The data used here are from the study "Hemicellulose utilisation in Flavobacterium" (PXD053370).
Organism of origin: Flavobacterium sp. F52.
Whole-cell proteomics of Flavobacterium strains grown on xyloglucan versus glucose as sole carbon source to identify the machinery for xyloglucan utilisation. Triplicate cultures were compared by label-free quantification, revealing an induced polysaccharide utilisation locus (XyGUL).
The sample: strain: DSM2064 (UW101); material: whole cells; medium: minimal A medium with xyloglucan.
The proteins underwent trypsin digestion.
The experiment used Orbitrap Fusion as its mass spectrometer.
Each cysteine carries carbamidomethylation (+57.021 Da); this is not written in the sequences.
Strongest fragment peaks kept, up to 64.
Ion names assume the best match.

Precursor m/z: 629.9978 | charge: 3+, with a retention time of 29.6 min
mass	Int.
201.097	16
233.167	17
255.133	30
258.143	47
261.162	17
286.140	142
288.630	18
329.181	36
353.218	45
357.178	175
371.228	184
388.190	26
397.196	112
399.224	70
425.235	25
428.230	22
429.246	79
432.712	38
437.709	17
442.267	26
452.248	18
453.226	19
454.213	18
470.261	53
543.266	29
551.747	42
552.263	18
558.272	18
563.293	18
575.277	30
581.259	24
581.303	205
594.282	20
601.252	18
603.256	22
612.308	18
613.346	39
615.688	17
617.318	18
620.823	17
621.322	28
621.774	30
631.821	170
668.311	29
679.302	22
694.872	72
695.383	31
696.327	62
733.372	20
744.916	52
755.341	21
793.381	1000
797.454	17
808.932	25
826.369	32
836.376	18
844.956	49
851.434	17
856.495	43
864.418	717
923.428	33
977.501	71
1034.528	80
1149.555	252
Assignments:
- y4, 429.246
- y8, 856.495
- y12++, 613.346
- y13++ +Y, 694.872
- y15++ +EV, 808.932
Peptide: AEAEVYLNAAALKDPANK (90%)
Modified residues: none; Error: -1.2 ppm; Order not fixed by the main ion series: A1-A3, E4-V5, L7-A10, A11-D14, P15-K18